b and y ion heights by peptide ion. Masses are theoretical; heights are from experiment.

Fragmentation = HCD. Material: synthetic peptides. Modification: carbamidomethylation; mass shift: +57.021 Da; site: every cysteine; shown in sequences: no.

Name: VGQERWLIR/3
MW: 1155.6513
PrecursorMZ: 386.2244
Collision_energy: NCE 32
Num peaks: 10
157.0972 23 b2
175.1190 246 y1
288.2030 54 y2
372.2374 59 y5++
401.2871 55 y3
436.7587 48 y6++
491.7771 17 b8++
500.7880 90 y7++
529.2987 999 y8++
587.3664 82 y4

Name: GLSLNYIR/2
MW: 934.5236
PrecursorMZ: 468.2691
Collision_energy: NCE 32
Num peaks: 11
171.1128 241 b2
175.1190 152 y1
258.1448 97 b3
283.1583 4 y4++
288.2030 75 y2
339.7003 7 y5++
371.2289 8 b4
451.2664 162 y3
565.3093 639 y4
678.3933 251 y5
765.4254 999 y6

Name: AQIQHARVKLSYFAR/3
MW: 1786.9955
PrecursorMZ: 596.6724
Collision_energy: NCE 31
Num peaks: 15
175.1190 236 y1
200.1030 500 b2
313.1870 56 b3
403.2250 54 b7++
516.8067 204 b9++
556.2878 66 y4
570.3378 90 y9++
573.3488 184 b10++
605.8564 258 y10++
643.3198 132 y5
674.3859 496 y11++
738.4152 681 y12++
756.4039 156 y6
794.9572 999 y13++
884.4988 51 y7

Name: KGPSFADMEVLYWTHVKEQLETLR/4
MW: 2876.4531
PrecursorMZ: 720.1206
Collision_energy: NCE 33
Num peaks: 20
175.1190 834 y1
288.2030 247 y2
389.2507 165 y3
513.9474 115 y12+++
518.2933 232 y4
568.3019 143 y13+++
626.8541 673 y10++
677.3779 630 y11++
703.3409 570 b7
759.4359 272 y6
770.4175 763 y12++
834.3815 423 b8
851.9492 999 y13++
888.4785 438 y7
908.4912 794 y14++
958.0255 296 y15++
963.4241 906 b9
1016.5735 506 y8
1062.4924 460 b10
1115.6418 347 y9

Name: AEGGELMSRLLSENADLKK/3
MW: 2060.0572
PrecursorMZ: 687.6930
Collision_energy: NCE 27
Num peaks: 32
147.1128 25 y1
201.0870 313 b2
258.1085 45 b3
275.2078 23 y2
315.1299 19 b4
388.2918 46 y3
409.2243 4 y7++
444.1725 28 b5
452.7404 19 y8++
466.2187 28 b9++
503.3188 9 y4
509.2824 16 y9++
522.7607 34 b10++
557.2566 15 b6
574.3559 11 y5
579.3028 8 b11++
622.8188 4 b12++
643.8750 14 y11++
687.3910 269 y12++
752.9113 176 y13++
809.4532 194 y14++
817.4414 26 y7
837.3936 13 b16++
873.9745 62 y15++
902.4853 112 y16++
904.4734 106 y8
930.9960 999 y17++
995.5173 49 y18++
1017.5575 20 y9
1044.5143 24 b10
1130.6416 7 y10
1157.5983 13 b11

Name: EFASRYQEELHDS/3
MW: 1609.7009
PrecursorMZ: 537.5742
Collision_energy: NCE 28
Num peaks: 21
106.0499 13 y1
221.0768 26 y2
277.1183 52 b2
300.6348 3 y5++
348.1554 4 b3
358.1357 192 y3
365.1561 4 y6++
429.1854 6 y7++
471.2198 124 y4
510.7171 15 y8++
570.7515 11 b9++
588.7676 198 y9++
600.2624 121 y5
632.2836 772 y10++
667.8022 999 y11++
729.3050 173 y6
741.3364 59 y12++
857.3635 22 y7
1011.4531 3 b8
1020.4269 21 y8
1253.5797 4 b10